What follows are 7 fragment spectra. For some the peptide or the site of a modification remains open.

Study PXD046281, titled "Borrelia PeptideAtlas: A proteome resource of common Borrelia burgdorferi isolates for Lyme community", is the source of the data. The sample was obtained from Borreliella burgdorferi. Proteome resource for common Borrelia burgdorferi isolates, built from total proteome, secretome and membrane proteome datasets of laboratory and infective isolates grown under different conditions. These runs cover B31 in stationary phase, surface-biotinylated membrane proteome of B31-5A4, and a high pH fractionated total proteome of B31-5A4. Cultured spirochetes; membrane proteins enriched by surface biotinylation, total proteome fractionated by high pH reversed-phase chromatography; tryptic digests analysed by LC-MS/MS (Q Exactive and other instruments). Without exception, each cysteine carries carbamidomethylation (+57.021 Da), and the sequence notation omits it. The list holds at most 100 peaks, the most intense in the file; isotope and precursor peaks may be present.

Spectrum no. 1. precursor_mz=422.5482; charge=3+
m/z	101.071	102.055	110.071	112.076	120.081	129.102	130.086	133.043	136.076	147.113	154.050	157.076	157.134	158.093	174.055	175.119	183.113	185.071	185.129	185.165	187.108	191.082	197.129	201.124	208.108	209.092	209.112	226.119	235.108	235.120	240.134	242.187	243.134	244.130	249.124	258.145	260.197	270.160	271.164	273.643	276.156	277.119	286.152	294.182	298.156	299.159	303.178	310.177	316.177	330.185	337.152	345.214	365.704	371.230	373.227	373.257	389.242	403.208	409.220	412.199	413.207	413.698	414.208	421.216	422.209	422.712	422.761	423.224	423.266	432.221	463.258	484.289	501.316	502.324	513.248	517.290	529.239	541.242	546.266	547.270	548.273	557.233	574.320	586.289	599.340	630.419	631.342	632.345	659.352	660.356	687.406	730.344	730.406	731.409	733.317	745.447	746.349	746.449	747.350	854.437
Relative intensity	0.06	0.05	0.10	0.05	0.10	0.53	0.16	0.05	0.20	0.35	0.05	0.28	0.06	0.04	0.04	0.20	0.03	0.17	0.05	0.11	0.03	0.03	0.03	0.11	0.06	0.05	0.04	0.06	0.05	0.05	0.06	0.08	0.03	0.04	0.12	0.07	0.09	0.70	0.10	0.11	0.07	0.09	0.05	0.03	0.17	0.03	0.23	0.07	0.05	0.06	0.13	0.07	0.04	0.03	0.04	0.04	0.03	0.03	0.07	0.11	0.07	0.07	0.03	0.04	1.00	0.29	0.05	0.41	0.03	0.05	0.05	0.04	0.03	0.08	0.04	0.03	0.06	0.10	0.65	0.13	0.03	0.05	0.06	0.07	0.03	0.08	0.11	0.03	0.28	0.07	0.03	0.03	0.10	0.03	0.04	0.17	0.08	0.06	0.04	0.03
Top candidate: none found

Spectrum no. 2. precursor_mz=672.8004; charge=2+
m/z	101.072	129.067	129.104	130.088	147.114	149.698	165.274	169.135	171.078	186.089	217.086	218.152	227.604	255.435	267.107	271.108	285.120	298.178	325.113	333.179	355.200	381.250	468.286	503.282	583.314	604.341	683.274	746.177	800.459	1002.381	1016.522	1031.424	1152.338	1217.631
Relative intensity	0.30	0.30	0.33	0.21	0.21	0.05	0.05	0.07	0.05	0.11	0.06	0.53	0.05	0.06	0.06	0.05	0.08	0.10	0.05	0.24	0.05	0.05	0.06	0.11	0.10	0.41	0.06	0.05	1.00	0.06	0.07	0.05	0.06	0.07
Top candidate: unidentified

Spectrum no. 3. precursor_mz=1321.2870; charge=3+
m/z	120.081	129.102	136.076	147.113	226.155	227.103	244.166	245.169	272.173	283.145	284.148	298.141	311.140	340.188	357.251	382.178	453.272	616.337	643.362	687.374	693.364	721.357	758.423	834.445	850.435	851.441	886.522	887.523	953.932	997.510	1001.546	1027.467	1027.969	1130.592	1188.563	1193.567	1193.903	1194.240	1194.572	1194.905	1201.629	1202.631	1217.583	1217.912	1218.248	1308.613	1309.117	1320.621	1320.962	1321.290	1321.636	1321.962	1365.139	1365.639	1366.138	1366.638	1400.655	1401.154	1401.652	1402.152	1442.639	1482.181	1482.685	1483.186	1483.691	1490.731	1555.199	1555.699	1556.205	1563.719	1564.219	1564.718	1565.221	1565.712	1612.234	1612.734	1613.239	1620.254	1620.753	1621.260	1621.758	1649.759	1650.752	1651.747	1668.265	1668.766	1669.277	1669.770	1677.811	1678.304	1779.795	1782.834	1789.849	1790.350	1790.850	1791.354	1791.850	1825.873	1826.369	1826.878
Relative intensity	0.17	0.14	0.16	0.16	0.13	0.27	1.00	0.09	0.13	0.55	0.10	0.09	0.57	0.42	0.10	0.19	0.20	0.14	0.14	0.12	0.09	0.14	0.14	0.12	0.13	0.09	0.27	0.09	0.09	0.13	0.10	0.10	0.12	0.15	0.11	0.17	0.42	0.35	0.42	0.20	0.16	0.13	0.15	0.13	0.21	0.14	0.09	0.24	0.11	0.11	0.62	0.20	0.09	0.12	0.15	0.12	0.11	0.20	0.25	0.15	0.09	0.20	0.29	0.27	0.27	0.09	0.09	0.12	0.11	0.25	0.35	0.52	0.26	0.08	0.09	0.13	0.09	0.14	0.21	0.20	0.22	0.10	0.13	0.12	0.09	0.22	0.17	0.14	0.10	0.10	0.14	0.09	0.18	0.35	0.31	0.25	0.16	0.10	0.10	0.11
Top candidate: FYAPELLYYANKYNGVFQECCQAEDKGACLLPK isolated at M+2
Match confidence: very high
Peak labels: 120.081 [F immonium], 129.102 [y1-H2O], 136.076 [Y immonium], 147.113 [y1], 226.155 [y2-H2O], 227.103 [int. PE], 244.166 [y2], 245.169 [y2 iso1], 283.145 [a2], 284.148 [a2 iso1], 298.141 [int. APE], 311.140 [b2], 340.188 [int. PEL], 357.251 [y3], 382.178 [b3], 453.272 [int. PELL], 616.337 [int. PELLY], 693.364 [a6], 721.357 [b6], 758.423 [y7], 834.445 [b7], 886.522 [y8], 887.523 [y8 iso1], 953.932 [y16++], 997.510 [b8], 1001.546 [y9], 1027.467 [y17++], 1027.969 [y17++ iso1], 1130.592 [y10], 1193.567 [y30+++], 1193.903 [y30+++ iso1], 1194.240 [y30+++ iso2], 1194.572 [y30+++ iso3], 1201.629 [y11], 1202.631 [y11 iso1], 1320.621 [precursor+++], 1320.962 [precursor+++ iso1], 1321.290 [precursor+++ iso2], 1365.139 [y23++], 1365.639 [y23++ iso1], 1366.138 [y23++ iso2], 1366.638 [y23++ iso3], 1400.655 [y24++], 1401.154 [y24++ iso1], 1401.652 [y24++ iso2], 1402.152 [y24++ iso3], 1482.181 [y25++], 1482.685 [y25++ iso1], 1483.186 [y25++ iso2], 1483.691 [y25++ iso3], 1555.199 [y26-NH3++], 1555.699 [y26-NH3++ iso1], 1556.205 [y26-NH3++ iso2], 1563.719 [y26++], 1564.219 [y26++ iso1], 1564.718 [y26++ iso2], 1565.221 [y26++ iso3], 1620.254 [y27++], 1620.753 [y27++ iso1], 1621.260 [y27++ iso2], 1621.758 [y27++ iso3], 1649.759 [y14], 1650.752 [y14 iso1], 1651.747 [y14 iso2], 1668.265 [y28-NH3++], 1668.766 [y28-NH3++ iso1], 1669.277 [y28-NH3++ iso2], 1669.770 [y28-NH3++ iso3], 1789.849 [y30++], 1790.350 [y30++ iso1], 1790.850 [y30++ iso2], 1791.354 [y30++ iso3]

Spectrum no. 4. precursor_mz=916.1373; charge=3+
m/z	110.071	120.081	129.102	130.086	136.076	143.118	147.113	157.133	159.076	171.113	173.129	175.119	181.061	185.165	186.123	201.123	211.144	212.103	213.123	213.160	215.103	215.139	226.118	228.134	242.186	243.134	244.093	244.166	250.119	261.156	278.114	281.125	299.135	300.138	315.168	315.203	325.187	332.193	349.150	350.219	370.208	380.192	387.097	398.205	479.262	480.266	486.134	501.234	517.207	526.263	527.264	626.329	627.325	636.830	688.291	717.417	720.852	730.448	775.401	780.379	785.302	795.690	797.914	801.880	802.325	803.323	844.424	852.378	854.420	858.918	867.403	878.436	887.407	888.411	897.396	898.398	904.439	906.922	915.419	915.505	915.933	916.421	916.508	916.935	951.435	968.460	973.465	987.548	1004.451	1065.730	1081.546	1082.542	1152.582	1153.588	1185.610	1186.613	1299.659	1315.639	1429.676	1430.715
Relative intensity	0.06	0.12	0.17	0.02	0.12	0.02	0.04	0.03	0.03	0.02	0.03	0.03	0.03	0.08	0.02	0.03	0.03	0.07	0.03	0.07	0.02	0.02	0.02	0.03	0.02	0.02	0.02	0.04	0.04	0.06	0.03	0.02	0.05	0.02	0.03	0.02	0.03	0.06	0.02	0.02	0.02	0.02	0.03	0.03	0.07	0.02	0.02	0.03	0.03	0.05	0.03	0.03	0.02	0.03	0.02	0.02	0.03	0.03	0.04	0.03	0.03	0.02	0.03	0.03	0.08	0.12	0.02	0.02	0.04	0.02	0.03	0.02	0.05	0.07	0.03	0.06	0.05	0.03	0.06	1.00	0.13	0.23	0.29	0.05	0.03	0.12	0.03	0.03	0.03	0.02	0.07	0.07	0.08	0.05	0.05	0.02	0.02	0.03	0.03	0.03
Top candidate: IVLKEFQEESLNYALNNNFFAGGK isolated at M+1
Match confidence: high
Peak labels: 120.081 [F immonium], 129.102 [y1-H2O], 130.086 [y1-NH3], 136.076 [Y immonium], 147.113 [y1], 185.165 [a2], 186.123 [y2-H2O], 213.160 [b2], 261.156 [y3], 315.168 [y4-NH3], 332.193 [y4], 349.150 [int. NYA], 479.262 [y5], 480.266 [y5 iso1], 626.329 [y6], 627.325 [y6 iso1], 730.448 [b6], 854.420 [y8], 951.435 [y9-NH3], 968.460 [y9], 987.548 [b8], 1081.546 [y10], 1082.542 [y10 iso1], 1152.582 [y11], 1153.588 [y11 iso1], 1185.610 [b10-H2O], 1186.613 [b10-H2O iso1], 1315.639 [y12], 1429.676 [y13]

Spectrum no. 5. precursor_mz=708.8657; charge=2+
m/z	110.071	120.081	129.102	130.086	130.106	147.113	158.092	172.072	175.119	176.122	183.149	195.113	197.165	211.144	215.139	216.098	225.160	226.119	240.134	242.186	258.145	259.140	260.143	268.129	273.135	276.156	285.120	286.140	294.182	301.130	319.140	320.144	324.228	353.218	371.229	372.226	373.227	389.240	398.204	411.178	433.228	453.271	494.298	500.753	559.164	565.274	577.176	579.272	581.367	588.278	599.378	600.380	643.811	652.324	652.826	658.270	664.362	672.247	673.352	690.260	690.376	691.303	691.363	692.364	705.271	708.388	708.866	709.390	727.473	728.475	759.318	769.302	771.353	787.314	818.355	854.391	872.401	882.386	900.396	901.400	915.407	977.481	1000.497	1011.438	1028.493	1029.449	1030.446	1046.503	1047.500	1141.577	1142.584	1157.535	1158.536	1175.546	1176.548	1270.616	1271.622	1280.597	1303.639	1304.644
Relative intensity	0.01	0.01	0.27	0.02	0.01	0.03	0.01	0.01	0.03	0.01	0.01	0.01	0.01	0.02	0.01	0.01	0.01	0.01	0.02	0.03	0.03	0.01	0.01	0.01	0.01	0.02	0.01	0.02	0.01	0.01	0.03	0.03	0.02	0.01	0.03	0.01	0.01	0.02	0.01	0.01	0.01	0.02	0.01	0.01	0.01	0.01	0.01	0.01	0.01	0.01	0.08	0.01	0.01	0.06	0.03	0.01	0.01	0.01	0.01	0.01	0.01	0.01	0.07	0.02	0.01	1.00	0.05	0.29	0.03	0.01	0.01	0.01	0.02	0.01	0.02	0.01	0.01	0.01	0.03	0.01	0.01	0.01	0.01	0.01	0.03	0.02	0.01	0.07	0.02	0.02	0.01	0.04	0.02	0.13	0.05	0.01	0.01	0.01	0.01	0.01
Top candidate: unassigned

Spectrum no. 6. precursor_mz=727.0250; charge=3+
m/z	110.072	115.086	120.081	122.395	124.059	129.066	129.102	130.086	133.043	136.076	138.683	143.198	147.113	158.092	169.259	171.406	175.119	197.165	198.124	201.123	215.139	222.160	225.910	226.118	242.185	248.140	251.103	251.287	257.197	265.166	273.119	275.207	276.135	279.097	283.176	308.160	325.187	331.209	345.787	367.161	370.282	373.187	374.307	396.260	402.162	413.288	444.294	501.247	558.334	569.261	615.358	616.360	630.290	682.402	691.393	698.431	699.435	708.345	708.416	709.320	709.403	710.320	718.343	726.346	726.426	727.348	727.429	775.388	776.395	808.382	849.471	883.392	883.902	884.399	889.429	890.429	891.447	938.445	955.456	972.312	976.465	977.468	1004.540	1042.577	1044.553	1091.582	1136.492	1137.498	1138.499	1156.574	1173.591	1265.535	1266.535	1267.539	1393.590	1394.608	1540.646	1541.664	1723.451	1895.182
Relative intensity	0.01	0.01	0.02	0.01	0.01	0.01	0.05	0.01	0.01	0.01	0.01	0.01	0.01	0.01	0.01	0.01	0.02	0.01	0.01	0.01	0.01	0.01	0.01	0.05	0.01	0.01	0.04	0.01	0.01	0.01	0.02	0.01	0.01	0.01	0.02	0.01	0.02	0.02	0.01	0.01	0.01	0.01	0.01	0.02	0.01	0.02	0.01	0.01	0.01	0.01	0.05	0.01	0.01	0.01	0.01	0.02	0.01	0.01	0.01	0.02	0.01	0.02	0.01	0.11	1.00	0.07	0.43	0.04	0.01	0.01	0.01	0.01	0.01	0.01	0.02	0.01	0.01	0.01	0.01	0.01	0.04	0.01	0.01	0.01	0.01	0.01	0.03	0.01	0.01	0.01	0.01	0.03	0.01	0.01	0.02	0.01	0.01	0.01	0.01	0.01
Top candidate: none found

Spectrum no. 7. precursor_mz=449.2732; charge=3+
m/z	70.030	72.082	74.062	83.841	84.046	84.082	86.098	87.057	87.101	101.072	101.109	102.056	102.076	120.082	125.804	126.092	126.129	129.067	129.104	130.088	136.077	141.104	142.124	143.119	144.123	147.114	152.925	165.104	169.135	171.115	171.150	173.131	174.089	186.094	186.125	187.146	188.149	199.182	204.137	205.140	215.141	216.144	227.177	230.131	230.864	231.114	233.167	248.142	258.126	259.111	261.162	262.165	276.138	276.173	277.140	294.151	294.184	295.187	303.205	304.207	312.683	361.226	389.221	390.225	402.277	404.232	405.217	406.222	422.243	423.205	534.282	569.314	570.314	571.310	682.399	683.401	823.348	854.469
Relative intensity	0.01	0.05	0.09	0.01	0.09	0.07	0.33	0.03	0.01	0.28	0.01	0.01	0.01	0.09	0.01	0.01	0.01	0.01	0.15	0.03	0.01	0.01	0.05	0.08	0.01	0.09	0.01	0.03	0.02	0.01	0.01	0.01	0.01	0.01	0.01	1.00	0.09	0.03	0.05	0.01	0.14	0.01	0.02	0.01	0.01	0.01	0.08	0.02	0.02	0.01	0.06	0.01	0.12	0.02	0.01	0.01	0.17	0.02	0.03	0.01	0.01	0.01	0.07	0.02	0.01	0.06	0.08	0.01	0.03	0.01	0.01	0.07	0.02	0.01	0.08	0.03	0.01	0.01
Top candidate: unassigned